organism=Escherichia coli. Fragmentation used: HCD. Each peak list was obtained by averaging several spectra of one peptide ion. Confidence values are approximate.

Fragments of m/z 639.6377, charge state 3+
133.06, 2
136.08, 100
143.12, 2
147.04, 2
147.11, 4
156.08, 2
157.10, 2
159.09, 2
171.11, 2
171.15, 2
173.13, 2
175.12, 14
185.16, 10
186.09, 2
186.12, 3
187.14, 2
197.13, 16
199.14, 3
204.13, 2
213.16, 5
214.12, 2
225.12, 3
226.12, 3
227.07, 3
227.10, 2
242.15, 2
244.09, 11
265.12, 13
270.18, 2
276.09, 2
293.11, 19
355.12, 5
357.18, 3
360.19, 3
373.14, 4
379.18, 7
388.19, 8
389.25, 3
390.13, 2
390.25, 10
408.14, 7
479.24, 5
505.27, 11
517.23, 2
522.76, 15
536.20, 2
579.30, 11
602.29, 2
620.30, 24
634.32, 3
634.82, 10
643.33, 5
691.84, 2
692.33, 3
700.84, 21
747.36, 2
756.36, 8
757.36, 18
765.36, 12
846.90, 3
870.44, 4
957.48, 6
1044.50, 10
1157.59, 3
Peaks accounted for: {"Imm-Y": 136.08, "y1": 175.12, "a2": 197.13, "b2": 225.12, "QL internal": 242.15, "DQ internal": 244.09, "YE-28 internal": 265.12, "YE internal": 293.11, "EDQ-18 internal": 355.12, "DQL internal": 357.18, "a3": 360.19, "EDQ internal": 373.14, "y6(2+)": 379.18, "b3": 388.19, "YED-18 internal": 390.13, "y3": 390.25, "YED internal": 408.14, "y8(2+)": 479.24, "y4": 505.27, "b4": 517.23, "y9(2+)": 522.76, "YEDQ internal": 536.20, "y10(2+)": 579.30, "y5-18": 602.29, "y5": 620.30, "y11-18(2+)": 634.32, "y11-17(2+)": 634.82, "y11(2+)": 643.33, "y12-18(2+)": 691.84, "y12-17(2+)": 692.33, "y12(2+)": 700.84, "y13-18(2+)": 756.36, "y6": 757.36, "y13(2+)": 765.36, "y14(2+)": 846.90, "y7": 870.44, "y8": 957.48, "y9": 1044.50, "y10": 1157.59}
First choice: Q(pyro)IYEDQLSSLHN(deam)DSKR - 99%
Molecular formula: C81H125N23O31; Share of listed intensity explained: 86%; Bond coverage: 13 of 15; Protein match: Sulfate adenylyltransferase subunit 1 (cysN, P23845); Residues: 53-68; Taxon: Escherichia coli